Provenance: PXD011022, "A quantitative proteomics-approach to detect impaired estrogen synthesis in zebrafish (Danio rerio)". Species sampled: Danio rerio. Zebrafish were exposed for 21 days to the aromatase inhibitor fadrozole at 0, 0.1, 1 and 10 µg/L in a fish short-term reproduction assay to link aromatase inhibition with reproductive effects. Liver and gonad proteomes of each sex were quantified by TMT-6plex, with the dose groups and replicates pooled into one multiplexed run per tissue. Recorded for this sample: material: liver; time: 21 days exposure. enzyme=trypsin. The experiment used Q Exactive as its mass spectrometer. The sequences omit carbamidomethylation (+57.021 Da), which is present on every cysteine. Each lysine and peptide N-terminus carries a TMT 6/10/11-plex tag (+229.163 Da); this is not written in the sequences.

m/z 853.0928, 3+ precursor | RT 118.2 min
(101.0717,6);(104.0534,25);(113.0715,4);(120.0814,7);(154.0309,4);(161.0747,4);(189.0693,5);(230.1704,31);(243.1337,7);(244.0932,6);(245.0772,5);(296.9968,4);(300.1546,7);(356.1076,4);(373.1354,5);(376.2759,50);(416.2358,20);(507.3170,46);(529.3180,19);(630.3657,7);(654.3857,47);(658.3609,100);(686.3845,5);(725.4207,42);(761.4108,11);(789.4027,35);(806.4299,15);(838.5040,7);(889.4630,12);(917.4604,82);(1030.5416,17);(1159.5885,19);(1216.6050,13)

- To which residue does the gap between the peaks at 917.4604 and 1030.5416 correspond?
  Here the gap is 113.0812, a match for leucine or isoleucine (L/I) with its residue mass of 113.0841.

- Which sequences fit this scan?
  ADLEMQIEGMQDELAFMK
Confidence: high

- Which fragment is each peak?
  101.0717 immonium Q, 104.0534 immonium M, 120.0814 immonium F, 161.0747 internal-GM-CO, 189.0693 internal-GM, 230.1704 intact tag, 243.1337 internal-LE, 244.0932 internal-QD, 245.0772 internal-DE, 300.1546 internal-IEG, 373.1354 internal-QDE, 376.2759 y1, 416.2358 b2, 507.3170 y2, 529.3180 b3, 630.3657 a4, 654.3857 y3, 658.3609 b4, 725.4207 y4, 761.4108 a5, 789.4027 b5, 838.5040 y5, 889.4630 a6, 917.4604 b6, 1030.5416 b7, 1159.5885 b8, 1216.6050 b9

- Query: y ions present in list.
  y1, y2, y3, y4 and y5.